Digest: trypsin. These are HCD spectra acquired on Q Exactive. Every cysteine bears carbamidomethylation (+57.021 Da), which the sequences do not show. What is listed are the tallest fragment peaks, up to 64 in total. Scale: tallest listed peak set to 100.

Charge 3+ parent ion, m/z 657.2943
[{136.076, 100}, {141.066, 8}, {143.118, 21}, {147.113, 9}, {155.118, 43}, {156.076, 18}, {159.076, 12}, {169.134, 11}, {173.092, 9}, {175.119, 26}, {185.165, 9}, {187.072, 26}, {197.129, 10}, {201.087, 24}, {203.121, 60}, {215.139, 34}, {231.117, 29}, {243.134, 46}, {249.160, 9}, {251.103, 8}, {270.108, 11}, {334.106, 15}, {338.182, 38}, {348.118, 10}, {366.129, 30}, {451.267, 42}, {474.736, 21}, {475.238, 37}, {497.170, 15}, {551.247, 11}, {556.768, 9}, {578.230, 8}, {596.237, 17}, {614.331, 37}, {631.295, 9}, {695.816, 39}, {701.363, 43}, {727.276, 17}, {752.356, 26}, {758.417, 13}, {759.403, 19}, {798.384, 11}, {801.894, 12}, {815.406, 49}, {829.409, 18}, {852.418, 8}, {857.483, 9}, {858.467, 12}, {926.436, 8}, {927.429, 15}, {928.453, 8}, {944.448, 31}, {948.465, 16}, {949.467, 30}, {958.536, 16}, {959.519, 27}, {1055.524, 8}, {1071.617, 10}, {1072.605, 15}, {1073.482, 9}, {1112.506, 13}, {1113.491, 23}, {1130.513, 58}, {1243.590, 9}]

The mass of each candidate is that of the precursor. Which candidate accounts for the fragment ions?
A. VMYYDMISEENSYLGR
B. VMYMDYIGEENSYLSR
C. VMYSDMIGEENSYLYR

Answer: C, VMYSDMIGEENSYLYR. The b and y ion matches total 2 for A, 2 for B and 13 for C.

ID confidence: 99%
Matched peaks: y1 +R at 175.119, y2 +Y at 338.182, y3 +L at 451.267, y4 +Y at 614.331, y5 +S at 701.363, y6 +N at 815.406, y7 +E at 944.448, y8 +E at 1073.482, y9 +G at 1130.513, y10 +I at 1243.590, b2 +VM at 231.117, b5 +YSD at 596.237, b6 +M at 727.276, y6-NH3 at 798.384, y7-H2O at 926.436, y7-NH3 at 927.429, y9-H2O at 1112.506, y9-NH3 at 1113.491, b5-H2O at 578.230, a2 at 203.121, internal GE-CO at 159.076, internal GE at 187.072, internal YS at 251.103, internal SDM at 334.106, internal YSD-H2O at 348.118, internal YSD at 366.129, internal MYSD at 497.170, immonium Y at 136.076